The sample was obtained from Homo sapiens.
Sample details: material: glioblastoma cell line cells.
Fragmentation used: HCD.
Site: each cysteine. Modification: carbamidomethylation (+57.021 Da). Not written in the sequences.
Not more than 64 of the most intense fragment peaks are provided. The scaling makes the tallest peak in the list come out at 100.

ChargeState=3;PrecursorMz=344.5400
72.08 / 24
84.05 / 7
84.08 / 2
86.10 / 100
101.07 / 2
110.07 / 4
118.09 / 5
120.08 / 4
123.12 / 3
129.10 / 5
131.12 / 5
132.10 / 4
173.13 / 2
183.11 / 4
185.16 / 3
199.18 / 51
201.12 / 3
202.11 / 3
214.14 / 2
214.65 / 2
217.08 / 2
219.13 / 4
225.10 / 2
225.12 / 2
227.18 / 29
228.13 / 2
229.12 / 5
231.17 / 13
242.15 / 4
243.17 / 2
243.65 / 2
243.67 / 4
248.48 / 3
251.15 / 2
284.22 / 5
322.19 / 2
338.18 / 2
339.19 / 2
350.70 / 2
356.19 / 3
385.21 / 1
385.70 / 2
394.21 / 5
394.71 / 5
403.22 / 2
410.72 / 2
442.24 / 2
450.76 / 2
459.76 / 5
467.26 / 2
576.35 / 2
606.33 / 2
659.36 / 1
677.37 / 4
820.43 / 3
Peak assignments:
y1	132.10
y2	219.13
y3	356.19
y5	606.33
y6	677.37
y6++	339.19
y7++	403.22
y8++	459.76
b2	227.18
b8++	450.76
y2-H2O	201.12
y3-H2O	338.18
y6-H2O	659.36
y7-H2O++	394.21
y7-NH3++	394.71
b8-NH3++	442.24
a2	199.18
int HS	225.10
int LQ	242.15
int HL	251.15
int AHL	322.19
imm Q-NH3	84.05
imm L/I	86.10
imm Q	101.07
imm H	110.07
First choice: ILQAHLHSL (99%)
Monoisotopic mass: 1030.5924 Da
Error: +5.6 ppm
Species: Homo sapiens
Precursor neutral mass: 1030.598 Da
Order taken from the database: H5-L6